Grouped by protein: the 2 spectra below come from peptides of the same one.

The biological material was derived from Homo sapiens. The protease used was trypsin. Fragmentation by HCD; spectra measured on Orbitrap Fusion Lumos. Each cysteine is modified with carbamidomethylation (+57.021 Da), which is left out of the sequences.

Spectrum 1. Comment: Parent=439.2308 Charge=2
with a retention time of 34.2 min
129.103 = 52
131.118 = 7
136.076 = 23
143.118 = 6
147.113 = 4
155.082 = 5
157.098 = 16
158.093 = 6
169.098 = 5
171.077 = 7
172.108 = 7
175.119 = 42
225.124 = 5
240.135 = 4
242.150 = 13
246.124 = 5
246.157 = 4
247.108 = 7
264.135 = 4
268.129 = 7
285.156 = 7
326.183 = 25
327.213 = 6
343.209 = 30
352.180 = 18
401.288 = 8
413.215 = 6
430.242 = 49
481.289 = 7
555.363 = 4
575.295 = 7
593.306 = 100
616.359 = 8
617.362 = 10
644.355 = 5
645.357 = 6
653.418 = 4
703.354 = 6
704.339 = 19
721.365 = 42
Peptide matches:
1) (carb)-IQYSPAR [0.90]
Annotation: a1 (129.103), Y immonium (136.076), b1 (157.098), y1-NH3 (158.093), PA internal (169.098), y1 (175.119), y2 (246.157), b2-NH3 (268.129), b2 (285.156), y3-NH3 (326.183), y3 (343.209), y6-H2O^2 (352.180), y4-NH3 (413.215), y4 (430.242), y5-H2O (575.295), y5 (593.306), y6-NH3 (704.339), y6 (721.365)

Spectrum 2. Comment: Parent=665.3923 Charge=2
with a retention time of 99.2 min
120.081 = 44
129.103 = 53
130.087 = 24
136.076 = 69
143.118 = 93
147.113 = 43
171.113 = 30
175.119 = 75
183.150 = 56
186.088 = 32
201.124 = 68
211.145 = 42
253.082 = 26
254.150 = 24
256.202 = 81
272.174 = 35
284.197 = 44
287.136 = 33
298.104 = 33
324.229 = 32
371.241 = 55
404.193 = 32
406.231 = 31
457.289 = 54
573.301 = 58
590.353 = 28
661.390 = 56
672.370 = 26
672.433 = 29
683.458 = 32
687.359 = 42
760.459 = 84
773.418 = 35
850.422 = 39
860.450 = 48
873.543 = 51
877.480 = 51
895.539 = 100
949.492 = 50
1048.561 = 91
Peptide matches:
1) GLTGQIVAALSTAK [0.99]
Annotation: y1-H2O (129.103), y1-NH3 (130.087), a2 (143.118), y1 (147.113), b2 (171.113), y2-NH3 (201.124), b3-H2O (254.150), IVA internal (284.197), TGQ internal (287.136), y4 (406.231), y6 (590.353), y7 (661.390), y8 (760.459), y9 (873.543)

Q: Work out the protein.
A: Proteoglycan 4 (PRG4, Q92954).

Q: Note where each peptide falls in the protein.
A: GLTGQIVAALSTAK (1238-1251), IQYSPAR (1318-1324).

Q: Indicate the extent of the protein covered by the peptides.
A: The covered part amounts to 21 of 1404 residues (1%).